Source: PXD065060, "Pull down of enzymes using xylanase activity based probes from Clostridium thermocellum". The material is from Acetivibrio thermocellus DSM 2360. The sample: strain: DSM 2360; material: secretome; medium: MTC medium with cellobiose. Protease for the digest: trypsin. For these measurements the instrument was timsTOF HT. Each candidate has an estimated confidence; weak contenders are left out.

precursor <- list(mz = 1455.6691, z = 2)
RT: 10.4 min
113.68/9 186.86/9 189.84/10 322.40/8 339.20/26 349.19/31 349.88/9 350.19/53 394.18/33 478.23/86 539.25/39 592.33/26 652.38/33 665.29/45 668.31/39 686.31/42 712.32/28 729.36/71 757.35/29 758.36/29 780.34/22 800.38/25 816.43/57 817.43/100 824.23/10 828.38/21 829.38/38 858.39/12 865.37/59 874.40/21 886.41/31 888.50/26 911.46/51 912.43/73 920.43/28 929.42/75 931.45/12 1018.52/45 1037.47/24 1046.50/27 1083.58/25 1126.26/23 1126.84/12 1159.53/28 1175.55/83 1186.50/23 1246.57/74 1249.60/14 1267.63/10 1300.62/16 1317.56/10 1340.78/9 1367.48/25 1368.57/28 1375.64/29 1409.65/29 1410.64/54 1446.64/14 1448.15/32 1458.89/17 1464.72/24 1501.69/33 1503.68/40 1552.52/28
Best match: EYFVFAATGSEDIAYANMNPQIEAMK
Estimated probability: 0.90
Mods: none
Elemental formula: C130H192N30O42S2
Source protein: Beta-xylanase (Cthe_0912, A3DDW7)
Protein positions: 1007-1032
Observed mass: 2909.324 Da
Order taken from the database: E1-V4, T8-D12, I13-A14, Y15-A16, N17-N19, P20-I22, A24-K26
Fragment ions: 339.20 internal PQI; 349.19 y3; 478.23 y4; 539.25 b4; 668.31 b5-H2O; 686.31 b5; 729.36 a6; 757.35 b6; 816.43 y7; 828.38 b7; 1175.55 y10; 1300.62 y24-H2O++; 1317.56 b12; 1409.65 y12; 1446.64 p-H2O++; 1501.69 b14